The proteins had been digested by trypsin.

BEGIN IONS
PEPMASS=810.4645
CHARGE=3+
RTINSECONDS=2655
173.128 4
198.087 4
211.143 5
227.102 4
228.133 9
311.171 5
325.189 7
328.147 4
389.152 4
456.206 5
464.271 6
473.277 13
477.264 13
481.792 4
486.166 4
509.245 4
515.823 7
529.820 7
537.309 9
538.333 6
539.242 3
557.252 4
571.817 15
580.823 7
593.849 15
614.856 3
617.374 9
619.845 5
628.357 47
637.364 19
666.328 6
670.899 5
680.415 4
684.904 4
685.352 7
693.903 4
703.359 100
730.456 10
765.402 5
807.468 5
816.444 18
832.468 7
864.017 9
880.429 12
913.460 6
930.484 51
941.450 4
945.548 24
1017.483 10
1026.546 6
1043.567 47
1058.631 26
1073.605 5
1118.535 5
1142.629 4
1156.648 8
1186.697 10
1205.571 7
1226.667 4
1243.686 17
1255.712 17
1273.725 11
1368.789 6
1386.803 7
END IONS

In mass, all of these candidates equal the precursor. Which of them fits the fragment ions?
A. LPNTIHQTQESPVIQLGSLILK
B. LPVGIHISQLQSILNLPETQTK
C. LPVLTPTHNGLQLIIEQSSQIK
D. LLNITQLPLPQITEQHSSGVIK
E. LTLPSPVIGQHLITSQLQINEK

B. Matching the b and y ions to the spectrum gives 2 for A, 22 for B, 1 for C, 0 for D and 0 for E.

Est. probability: 0.99
Peak assignments: 211.143 -> b2; 227.102 -> int PE; 228.133 -> int LN; 325.189 -> int NLP; 328.147 -> int PET; 456.206 -> int PETQ; 464.271 -> b9-H2O 2+; 473.277 -> b9 2+; 477.264 -> y4; 529.820 -> b10 2+; 557.252 -> int PETQT; 593.849 -> b11 2+; 617.374 -> b6; 628.357 -> b12-H2O 2+; 637.364 -> b12 2+; 684.904 -> b13-H2O 2+; 685.352 -> y6-H2O; 693.903 -> b13 2+; 703.359 -> y6; 730.456 -> b7; 807.468 -> b15 2+; 816.444 -> y7; 864.017 -> b16 2+; 913.460 -> y8-NH3; 930.484 -> y8; 945.548 -> b9; 1026.546 -> y9-NH3; 1043.567 -> y9; 1058.631 -> b10; 1156.648 -> y10; 1186.697 -> b11; 1226.667 -> y11-NH3; 1243.686 -> y11; 1255.712 -> b12-H2O; 1273.725 -> b12; 1368.789 -> b13-H2O; 1386.803 -> b13